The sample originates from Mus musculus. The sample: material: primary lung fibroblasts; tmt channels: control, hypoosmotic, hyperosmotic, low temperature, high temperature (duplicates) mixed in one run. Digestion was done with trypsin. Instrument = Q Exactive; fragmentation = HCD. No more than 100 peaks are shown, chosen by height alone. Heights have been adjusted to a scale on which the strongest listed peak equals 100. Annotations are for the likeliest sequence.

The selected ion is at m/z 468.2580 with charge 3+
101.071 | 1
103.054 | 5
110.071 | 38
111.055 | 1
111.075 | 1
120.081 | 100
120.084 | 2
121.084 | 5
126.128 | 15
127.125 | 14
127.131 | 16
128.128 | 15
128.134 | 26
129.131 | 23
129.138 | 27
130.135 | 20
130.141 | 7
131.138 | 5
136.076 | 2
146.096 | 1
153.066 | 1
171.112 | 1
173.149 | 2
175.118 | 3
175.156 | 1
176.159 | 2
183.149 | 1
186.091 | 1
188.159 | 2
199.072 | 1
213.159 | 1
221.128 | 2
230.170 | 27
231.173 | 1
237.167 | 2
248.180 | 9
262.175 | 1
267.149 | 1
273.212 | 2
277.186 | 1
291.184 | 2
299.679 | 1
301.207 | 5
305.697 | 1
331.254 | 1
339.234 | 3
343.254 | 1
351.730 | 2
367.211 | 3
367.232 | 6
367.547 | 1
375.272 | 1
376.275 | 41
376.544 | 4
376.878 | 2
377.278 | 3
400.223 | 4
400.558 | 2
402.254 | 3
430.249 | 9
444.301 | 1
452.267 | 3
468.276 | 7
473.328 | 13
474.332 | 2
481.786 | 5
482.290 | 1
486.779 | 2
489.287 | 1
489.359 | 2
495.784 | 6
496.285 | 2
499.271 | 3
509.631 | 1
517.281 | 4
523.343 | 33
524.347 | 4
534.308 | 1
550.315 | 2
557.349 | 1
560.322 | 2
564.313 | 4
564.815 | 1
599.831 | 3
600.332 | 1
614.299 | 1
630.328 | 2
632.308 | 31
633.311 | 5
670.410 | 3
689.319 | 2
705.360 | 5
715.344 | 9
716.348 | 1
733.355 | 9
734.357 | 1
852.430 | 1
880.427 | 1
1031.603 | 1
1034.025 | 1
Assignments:
120.081,imm. F
376.275,y1
523.343,y2
632.308,b4
230.170,intact tag
129.138,reporter ion
128.134,reporter ion
129.131,reporter ion
130.135,reporter ion
127.131,reporter ion
126.128,reporter ion
128.128,reporter ion
127.125,reporter ion
733.355,b5
430.249,b2
715.344,b5-H2O
130.141,reporter ion
131.138,reporter ion
301.207,b1
705.360,a5
121.084,imm. F isotope
633.311,b4 isotope
517.281,b3
524.347,y2 isotope
670.410,y3
377.278,y1 isotope
499.271,b3-H2O
402.254,a2
273.212,a1
734.357,b5 isotope
716.348,b5-H2O isotope
262.175,y2 2+
852.430,a6
489.287,a3
231.173,intact tag isotope
614.299,b4-H2O
880.427,b6
Shortlist:
* [TMT6plex]-AESDTFFK[TMT6plex] 0.99
Modified residues: a TMT 6/10/11-plex tag on the N-terminus and a TMT 6/10/11-plex tag on K8
Molecular formula: C59[13C]8H101N11[15N]2O19
Theoretical neutral mass: 1401.7546 Da
Share of listed intensity explained: 72%
Cleavages seen: 7 of 7
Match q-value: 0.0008
From protein: Protein FAM110C (Fam110c, Q8VE94)
Location: 322-329
Organism: Mus musculus
Order not fixed by the main ion series: none